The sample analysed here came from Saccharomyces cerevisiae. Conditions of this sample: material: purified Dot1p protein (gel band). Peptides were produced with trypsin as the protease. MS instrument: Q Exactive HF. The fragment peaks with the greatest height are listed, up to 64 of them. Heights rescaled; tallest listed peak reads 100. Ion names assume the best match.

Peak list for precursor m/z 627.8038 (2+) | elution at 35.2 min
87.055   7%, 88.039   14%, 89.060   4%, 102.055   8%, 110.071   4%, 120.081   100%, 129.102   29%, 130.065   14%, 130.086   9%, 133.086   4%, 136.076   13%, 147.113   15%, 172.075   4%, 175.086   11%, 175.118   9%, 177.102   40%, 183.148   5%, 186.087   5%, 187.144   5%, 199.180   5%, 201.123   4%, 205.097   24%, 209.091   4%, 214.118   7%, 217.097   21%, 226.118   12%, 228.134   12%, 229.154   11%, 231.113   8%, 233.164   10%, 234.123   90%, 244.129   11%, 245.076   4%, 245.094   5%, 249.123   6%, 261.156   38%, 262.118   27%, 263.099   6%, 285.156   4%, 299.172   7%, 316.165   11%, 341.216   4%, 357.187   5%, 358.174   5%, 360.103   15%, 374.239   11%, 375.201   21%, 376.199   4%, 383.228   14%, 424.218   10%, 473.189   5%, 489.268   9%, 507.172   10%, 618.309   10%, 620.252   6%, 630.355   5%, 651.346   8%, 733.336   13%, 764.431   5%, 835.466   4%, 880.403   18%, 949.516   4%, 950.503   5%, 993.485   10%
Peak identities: a1 = 87.06, imm(D) = 88.04, imm(E) = 102.06, imm(F) = 120.08, y1-H2O = 129.10, y1-NH3 = 130.09, y1 = 147.11, internal LN = 228.13, a2 = 234.12, y2-NH3 = 244.13, internal DE = 245.08, b2-NH3 = 245.09, y2 = 261.16, b2 = 262.12, b3-H2O = 357.19, b3-NH3 = 358.17, internal DED = 360.10, y3 = 374.24, b3 = 375.20, internal DEDL = 473.19, y4 = 489.27, internal FDED = 507.17, y5 = 618.31, y6 = 733.34, y7 = 880.40, y8 = 993.49
Assignment: NFLFDEDLNK, probability 99%
Precursor error: +0.2 ppm
Matched intensity: 61%
Bonds covered: 8 of 9
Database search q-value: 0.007
Peptide ends: one end was not made by the enzyme